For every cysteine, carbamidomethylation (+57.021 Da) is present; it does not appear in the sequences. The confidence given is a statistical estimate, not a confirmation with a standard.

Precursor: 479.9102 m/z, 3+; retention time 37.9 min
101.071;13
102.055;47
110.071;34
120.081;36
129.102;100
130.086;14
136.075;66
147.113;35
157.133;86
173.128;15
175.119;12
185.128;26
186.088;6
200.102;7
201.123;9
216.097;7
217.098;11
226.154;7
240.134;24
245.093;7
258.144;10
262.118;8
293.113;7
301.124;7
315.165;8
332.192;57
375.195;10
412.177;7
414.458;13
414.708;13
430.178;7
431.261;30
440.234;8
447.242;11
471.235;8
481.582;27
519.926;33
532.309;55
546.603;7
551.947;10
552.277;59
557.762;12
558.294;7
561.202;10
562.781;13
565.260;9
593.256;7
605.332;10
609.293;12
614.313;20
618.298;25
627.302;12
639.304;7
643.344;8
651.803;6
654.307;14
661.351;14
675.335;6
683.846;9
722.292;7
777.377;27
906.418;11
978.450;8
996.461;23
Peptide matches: {"ALEKGDYETVGQK": "99%"}
Mods: none
Calculated mass: 1436.7147 Da
Bonds covered: 10 of 12
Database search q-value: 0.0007
Observed mass: 1436.709 Da
Termini: one end was not made by the enzyme
Fragment ions: immonium Q at 101.071 | immonium E at 102.055 | y1-H2O at 129.102 | y1-NH3 at 130.086 | immonium Y at 136.075 | y1 at 147.113 | a2 at 157.133 | internal TV-CO at 173.128 | b2 at 185.128 | internal GQ at 186.088 | internal TV at 201.123 | y2-NH3 at 258.144 | internal YE at 293.113 | y3-NH3 at 315.165 | y3 at 332.192 | y4 at 431.261 | y5 at 532.309 | y10²⁺ at 562.781 | b6 at 614.313 | y11-H2O²⁺ at 618.298 | y11²⁺ at 627.302 | y6-H2O at 643.344 | y6 at 661.351 | y12-NH3²⁺ at 675.335 | y12²⁺ at 683.846 | b7 at 777.377 | b8 at 906.418 | y9-H2O at 978.450 | y9 at 996.461

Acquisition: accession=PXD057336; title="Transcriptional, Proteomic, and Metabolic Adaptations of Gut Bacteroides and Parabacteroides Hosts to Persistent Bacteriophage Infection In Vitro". The proteins underwent trypsin digestion. Run on Orbitrap Exploris 480, fragmented with HCD.